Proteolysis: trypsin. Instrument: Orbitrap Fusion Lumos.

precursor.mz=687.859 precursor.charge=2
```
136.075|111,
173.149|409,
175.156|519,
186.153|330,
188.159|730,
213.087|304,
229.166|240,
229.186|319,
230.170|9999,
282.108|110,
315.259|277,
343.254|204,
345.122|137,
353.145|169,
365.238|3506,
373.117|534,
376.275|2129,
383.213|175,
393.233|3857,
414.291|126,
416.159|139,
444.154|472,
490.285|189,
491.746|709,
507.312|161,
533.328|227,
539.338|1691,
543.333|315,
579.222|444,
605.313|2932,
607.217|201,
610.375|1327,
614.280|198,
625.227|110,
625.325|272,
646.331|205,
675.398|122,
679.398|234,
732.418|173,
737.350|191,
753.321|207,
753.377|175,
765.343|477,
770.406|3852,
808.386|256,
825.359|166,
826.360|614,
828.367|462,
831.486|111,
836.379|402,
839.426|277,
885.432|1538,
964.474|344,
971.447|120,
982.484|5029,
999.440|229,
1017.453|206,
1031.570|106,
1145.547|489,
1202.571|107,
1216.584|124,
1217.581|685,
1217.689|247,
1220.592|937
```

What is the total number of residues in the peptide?
It contains 7 residues.

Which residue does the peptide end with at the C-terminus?
K = lysine.

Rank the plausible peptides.
[TMT6plex]-YPN[Deamidated]C[Carbamidomethyl]AYK[TMT6plex] - 99%

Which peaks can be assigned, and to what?
- y1, 376.275
- y2, 539.338
- y3, 610.375
- y4, 770.406
- y5, 885.432
- y6, 982.484
- y6²⁺, 491.746
- b1, 393.233
- b2, 490.285
- b3, 605.313
- b4, 765.343
- b5, 836.379
- b6, 999.440
- y4-NH3, 753.377
- a1, 365.238
- a4, 737.350
- a5, 808.386
- a6, 971.447
- int PN[Deamidated], 213.087
- int PN[Deamidated]C[Carbamidomethyl], 373.117
- int PN[Deamidated]C[Carbamidomethyl]A, 444.154
- int PN[Deamidated]C[Carbamidomethyl]AY, 607.217
- immonium Y, 136.075
- cleaved tag, 230.170

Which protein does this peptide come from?
Ribonuclease pancreatic (RNASE1, P61823, Bos taurus), residues 118 to 124.

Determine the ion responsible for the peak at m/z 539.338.
m/z 539.338 is identified as y2, representing the last 2 residues (YK), charge 1+.